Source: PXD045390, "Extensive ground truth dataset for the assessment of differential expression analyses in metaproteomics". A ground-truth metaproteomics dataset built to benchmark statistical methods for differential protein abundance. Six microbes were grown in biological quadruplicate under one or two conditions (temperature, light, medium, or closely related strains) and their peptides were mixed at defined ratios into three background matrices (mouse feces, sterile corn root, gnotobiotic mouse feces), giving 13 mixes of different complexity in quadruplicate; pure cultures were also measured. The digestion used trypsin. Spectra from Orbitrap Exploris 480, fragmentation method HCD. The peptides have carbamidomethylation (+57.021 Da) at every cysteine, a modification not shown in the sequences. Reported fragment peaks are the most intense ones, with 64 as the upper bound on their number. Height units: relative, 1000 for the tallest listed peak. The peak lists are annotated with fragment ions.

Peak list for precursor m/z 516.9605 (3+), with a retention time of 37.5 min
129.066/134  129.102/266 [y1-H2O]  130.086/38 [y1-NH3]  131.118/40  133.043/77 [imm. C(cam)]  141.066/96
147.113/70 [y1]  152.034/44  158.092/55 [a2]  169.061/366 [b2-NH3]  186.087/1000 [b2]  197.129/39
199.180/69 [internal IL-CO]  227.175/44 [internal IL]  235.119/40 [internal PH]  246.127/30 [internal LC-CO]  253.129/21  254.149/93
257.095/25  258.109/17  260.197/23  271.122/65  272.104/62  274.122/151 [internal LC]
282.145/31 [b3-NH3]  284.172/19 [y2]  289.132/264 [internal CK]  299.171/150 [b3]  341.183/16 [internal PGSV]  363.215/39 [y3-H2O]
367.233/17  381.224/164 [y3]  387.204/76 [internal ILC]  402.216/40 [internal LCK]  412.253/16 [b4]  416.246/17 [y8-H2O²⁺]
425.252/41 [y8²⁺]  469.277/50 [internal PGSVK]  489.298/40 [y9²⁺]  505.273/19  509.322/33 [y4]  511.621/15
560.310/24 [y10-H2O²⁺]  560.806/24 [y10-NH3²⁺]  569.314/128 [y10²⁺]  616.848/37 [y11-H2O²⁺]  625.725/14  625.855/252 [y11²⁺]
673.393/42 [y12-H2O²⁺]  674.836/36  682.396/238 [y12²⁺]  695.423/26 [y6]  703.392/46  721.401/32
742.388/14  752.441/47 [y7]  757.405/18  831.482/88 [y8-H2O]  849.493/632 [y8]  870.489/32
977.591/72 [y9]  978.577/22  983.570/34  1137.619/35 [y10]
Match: GQILCKPGSVKPHK
Probability: 0.99
Mods: only the fixed ones; Explained intensity: 84%; Backbone bonds with an ion: 11 of 13; Observed mass: 1547.860 Da; Order taken from the database: G1-Q2, S9-V10